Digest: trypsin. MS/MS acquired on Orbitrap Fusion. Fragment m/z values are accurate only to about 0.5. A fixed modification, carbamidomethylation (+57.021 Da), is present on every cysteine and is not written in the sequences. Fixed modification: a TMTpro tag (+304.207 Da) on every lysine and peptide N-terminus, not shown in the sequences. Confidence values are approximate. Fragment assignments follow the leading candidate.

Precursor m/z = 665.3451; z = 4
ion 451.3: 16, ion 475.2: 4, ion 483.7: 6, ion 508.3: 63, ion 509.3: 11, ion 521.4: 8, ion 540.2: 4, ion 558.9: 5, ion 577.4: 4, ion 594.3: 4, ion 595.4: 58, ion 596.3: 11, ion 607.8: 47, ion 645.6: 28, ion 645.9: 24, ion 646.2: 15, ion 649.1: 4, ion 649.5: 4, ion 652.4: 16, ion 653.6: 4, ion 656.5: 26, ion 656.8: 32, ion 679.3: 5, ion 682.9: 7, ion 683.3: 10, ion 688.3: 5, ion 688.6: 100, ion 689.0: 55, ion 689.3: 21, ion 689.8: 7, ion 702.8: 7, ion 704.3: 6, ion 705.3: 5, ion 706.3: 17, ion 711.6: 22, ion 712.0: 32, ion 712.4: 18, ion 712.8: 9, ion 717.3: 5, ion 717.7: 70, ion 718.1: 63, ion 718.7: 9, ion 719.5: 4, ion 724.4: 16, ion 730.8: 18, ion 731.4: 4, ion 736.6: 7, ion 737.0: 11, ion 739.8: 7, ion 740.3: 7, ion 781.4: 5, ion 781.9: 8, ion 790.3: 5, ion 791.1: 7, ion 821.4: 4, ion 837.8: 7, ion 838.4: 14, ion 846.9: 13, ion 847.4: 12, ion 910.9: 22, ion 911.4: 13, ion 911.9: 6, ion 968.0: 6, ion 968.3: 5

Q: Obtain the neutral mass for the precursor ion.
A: The m/z less the proton mass (1.00728), all multiplied by 4, is 2657.351 Da.

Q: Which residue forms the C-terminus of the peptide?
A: K, lysine.

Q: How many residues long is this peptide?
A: Length: 18 residues.

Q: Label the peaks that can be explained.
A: y1+ 451.3 | y2+ 508.3 | y2+ isotope 509.3 | y3-H2O+ 577.4 | y3+ 595.4 | y3+ isotope 596.3 | b13+++ 607.8 | b15+++ 688.6 | b9++ 704.3 | b16+++ 717.7 | y4+ 724.4 | b10-H2O++ or b17-H2O+++ 730.8 | b10++ 739.8 | b11++ 790.3 | y5+ 838.4 | b12++ 846.9 | b13++ 910.9 | b14++ 968.0

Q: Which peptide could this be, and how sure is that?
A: TPSDHHNWQATLQNESGK
Confidence: high
Close rivals: -

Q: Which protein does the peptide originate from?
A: Protein-glutamine gamma-glutamyltransferase 4 (TGM4, A0A5F8AHV0), residues 82 to 99; it is shared, with other genes numbering 1.

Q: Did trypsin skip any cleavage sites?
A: None present.

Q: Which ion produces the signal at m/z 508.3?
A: That peak, m/z 508.3, is y2+: the last 2 residues (GK), charge 1+.